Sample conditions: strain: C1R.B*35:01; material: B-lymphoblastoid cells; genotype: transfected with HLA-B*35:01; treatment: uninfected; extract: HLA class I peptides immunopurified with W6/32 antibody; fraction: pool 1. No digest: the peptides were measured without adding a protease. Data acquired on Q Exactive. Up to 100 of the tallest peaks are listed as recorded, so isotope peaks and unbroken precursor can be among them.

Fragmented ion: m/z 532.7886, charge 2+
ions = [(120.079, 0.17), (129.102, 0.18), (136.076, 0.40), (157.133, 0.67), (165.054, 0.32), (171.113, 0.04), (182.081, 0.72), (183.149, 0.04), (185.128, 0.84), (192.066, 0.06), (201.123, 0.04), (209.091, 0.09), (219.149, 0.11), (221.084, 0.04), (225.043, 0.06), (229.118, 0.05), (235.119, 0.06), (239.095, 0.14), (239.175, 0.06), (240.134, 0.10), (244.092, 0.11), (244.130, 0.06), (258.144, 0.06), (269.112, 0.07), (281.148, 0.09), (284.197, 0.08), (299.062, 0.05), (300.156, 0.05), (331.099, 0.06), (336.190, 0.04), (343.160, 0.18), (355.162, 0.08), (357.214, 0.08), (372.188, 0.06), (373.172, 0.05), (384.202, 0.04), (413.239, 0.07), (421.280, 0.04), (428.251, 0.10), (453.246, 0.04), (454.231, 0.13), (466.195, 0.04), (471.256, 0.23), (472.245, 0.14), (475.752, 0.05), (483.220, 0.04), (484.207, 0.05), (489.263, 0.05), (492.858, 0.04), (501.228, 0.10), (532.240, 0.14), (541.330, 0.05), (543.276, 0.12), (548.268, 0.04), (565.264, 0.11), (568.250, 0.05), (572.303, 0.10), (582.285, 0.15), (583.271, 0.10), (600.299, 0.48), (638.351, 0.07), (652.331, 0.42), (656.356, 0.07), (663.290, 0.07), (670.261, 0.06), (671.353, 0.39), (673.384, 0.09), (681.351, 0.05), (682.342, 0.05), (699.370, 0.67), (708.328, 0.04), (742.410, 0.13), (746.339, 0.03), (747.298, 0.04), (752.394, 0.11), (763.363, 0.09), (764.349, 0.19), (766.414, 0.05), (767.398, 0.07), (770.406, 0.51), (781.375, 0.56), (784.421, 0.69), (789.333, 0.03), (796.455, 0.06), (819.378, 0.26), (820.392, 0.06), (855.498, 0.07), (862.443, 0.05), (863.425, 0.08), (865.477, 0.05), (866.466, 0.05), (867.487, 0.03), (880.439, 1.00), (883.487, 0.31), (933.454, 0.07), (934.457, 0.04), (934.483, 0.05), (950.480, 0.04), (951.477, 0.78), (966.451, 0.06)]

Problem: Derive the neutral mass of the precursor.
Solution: Subtract 1.00728 from the m/z and multiply the result by 2: 1063.563 Da.

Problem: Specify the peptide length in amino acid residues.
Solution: It contains 9 residues.

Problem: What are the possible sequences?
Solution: IAVEKDQVY (near certain, 99%)

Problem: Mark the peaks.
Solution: 136.076 is immonium Y, 157.133 is a2, 171.113 is internal AV, 182.081 is y1, 185.128 is b2, 201.123 is internal VE-CO, 229.118 is internal VE, 240.134 is internal EK-H2O, 244.092 is internal DQ, 244.130 is internal KD, 258.144 is internal EK, 281.148 is y2, 284.197 is b3, 300.156 is internal AVE, 343.160 is internal DQV, 355.162 is internal EKD-H2O, 357.214 is internal VEK, 372.188 is internal KDQ, 373.172 is internal EKD, 384.202 is b7-NH3^2, 413.239 is b4, 428.251 is internal AVEK, 471.256 is internal KDQV, 501.228 is internal EKDQ, 541.330 is b5, 638.351 is b6-H2O, 652.331 is y5, 656.356 is b6, 763.363 is y6-H2O, 764.349 is y6-NH3, 766.414 is b7-H2O, 767.398 is b7-NH3, 781.375 is y6, 784.421 is b7, 855.498 is a8, 865.477 is b8-H2O, 866.466 is b8-NH3, 880.439 is y7, 883.487 is b8, 951.477 is y8

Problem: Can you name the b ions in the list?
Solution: b2, b3, b4, b5, b6, b7 and b8.

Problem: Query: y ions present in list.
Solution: y1, y2, y5, y6, y7 and y8.